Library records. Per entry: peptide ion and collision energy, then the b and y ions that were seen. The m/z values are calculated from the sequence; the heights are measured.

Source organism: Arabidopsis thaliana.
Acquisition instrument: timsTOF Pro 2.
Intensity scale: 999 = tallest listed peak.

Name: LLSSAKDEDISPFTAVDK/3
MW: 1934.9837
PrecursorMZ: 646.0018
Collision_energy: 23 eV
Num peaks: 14
389.211 999 y7^2
432.245 410 y4
432.727 816 y8^2
536.780 737 b10^2
580.296 747 b11^2
680.361 420 y6
768.383 396 y14^2
777.414 267 y7
837.933 732 b16^2
855.415 772 y16^2
864.446 292 y8
959.468 539 b9
1072.552 228 b10
1159.584 208 b11

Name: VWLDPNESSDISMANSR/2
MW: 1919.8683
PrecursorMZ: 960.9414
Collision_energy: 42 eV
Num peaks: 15
286.155 839 b2
514.266 679 b4
578.271 519 y5
665.304 889 y6
778.388 999 y7
854.404 779 b7
941.436 699 b8
980.447 899 y9
1067.479 869 y10
1196.521 689 y11
1256.579 869 b11
1310.564 110 y12
1407.617 460 y13
1522.644 529 y14
1635.728 370 y15

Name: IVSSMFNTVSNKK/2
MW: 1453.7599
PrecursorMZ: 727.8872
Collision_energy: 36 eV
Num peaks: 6
476.283 660 y4
676.399 784 y6
937.510 520 y8
1155.583 999 y10
1242.615 776 y11
1341.683 471 y12

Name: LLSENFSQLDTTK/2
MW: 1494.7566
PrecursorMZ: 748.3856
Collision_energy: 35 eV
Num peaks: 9
349.208 999 y3
464.235 639 y4
577.319 279 y5
705.378 711 y6
792.410 792 y7
1032.536 693 b9
1053.521 720 y9
1147.563 819 b10
1269.596 711 y11

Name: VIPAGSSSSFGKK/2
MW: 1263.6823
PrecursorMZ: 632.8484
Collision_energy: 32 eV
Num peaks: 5
479.298 516 y4
653.362 978 y6
884.447 999 y9
955.484 644 y10
1052.537 655 y11

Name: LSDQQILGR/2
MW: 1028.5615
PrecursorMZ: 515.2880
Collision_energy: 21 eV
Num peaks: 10
232.140 604 y2
345.224 425 y3
458.309 435 y4
572.267 564 b5
586.367 260 y5
685.352 150 b6
714.426 480 y6
798.436 804 b7
829.453 430 y7
916.485 999 y8

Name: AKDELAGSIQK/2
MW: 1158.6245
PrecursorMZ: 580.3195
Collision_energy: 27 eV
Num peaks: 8
275.171 999 y2
444.209 404 b4
532.309 874 y5
603.346 73 y6
716.430 529 y7
845.473 543 y8
960.500 360 y9
1088.595 720 y10

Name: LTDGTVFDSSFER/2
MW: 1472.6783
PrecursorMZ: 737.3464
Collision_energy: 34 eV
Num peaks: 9
451.230 839 y3
538.262 999 y4
625.294 805 y5
740.321 513 y6
887.389 541 y7
986.458 624 y8
1087.505 444 y9
1144.527 423 y10
1259.554 187 y11